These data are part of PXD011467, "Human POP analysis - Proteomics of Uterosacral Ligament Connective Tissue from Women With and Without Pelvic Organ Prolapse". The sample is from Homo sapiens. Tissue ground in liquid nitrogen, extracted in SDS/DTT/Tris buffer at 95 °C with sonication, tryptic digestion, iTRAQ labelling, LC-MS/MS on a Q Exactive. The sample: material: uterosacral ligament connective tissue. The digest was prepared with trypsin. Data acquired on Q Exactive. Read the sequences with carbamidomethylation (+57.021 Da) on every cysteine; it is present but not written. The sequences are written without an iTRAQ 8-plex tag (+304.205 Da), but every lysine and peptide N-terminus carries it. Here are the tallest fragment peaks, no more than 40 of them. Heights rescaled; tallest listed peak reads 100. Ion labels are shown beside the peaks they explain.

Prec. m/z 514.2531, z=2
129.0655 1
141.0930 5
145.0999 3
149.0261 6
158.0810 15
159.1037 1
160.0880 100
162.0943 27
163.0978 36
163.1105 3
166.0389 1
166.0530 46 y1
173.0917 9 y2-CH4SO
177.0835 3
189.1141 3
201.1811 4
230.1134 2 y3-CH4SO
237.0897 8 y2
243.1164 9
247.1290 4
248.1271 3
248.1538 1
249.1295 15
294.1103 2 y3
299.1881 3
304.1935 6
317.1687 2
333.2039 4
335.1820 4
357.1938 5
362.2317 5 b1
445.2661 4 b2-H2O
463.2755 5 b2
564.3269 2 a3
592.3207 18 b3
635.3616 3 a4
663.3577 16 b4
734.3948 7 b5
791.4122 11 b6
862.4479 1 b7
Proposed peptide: GTEAAGAM[Oxidation], probability 0.99
PTMs: oxidation on M8; Chemical formula: C34[13C]7H70N11[15N]O16S; Calculated mass: 1026.4959 Da; Mass error: -4.1 ppm; Cleavages seen: 7 of 7; Source protein: Alpha-1-antitrypsin (SERPINA1, P01009); Protein positions: 368-375; Taxon: Homo sapiens; Peptide ends: one end was not made by the enzyme